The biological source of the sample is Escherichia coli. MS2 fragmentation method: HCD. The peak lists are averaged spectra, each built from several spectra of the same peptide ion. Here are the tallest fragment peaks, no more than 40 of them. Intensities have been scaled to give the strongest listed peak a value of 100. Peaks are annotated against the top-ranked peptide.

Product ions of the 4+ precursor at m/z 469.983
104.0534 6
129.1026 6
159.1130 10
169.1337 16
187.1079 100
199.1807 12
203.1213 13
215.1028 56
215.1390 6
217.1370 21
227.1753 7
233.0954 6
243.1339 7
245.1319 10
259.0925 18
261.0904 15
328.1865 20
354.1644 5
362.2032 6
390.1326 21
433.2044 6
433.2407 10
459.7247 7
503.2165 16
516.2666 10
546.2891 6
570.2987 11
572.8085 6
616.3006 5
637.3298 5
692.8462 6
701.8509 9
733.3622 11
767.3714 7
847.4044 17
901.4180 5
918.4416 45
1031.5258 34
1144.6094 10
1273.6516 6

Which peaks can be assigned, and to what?
104.05: Imm-M | 129.10: y1-H2O | 187.11: a2 | 199.18: int II-CO | 215.10: b2 | 215.14: int EI-CO | 227.18: int II | 243.13: int EI | 259.09: int EE | 328.19: b3 | 362.20: y3 | 433.24: y4 | 459.72: y8++ | 516.27: y9++ | 570.30: y5 | 572.81: y10++ | 637.33: y11++ | 692.85: y12-H2O++ | 701.85: y12++ | 733.36: y6 | 847.40: y7 | 901.42: y8-NH3 | 918.44: y8 | 1031.53: y9 | 1144.61: y10 | 1273.65: y11

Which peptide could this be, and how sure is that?
DVLM(+15.99)EEIIANYHANTK (confidence 0.99)